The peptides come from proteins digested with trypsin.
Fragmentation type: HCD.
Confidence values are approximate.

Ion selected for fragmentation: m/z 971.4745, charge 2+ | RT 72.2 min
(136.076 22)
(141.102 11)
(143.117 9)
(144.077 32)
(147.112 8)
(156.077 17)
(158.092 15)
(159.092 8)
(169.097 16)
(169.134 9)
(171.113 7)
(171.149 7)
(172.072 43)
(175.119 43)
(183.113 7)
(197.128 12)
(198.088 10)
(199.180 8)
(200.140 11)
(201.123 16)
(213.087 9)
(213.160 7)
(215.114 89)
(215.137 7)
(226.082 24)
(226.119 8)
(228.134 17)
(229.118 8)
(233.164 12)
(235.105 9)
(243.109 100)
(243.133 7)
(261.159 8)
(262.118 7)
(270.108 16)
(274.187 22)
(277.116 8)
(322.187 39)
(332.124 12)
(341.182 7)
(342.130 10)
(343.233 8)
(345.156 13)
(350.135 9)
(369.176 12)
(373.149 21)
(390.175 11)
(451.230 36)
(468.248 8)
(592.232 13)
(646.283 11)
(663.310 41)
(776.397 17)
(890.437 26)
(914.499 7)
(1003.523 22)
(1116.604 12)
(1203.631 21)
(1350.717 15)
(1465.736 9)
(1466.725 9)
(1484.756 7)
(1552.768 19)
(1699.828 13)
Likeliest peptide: [Carbamidomethyl]-NAFSDFSLLNLPDEFR - 0.85; alternatively none of these - 0.15
Modifications: carbamidomethylation on the N-terminus
Formula: C88H128N22O28
Backbone bonds with an ion: 14 of 15
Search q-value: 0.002
Interpreted peaks: 175.119 -> y(1), 322.187 -> y(2), 451.230 -> y(3), 663.310 -> y(5), 776.397 -> y(6), 890.437 -> y(7), 1003.523 -> y(8), 1116.604 -> y(9), 1203.631 -> y(10), 1350.717 -> y(11), 1465.736 -> y(12), 1552.768 -> y(13), 1699.828 -> y(14), 172.072 -> b(1), 243.109 -> b(2), 390.175 -> b(3), 592.232 -> b(5), 158.092 -> y(1)-NH3, 646.283 -> y(5)-NH3, 226.082 -> b(2)-NH3, 373.149 -> b(3)-NH3, 144.077 -> a(1), 215.114 -> a(2), 183.113 -> int(SL-H2O), 200.140 -> int(LN-CO), 201.123 -> int(SL), 213.087 -> int(PD), 228.134 -> int(LN), 235.105 -> int(FS), 277.116 -> int(EF), 332.124 -> int(FSD-H2O), 342.130 -> int(PDE), 350.135 -> int(FSD)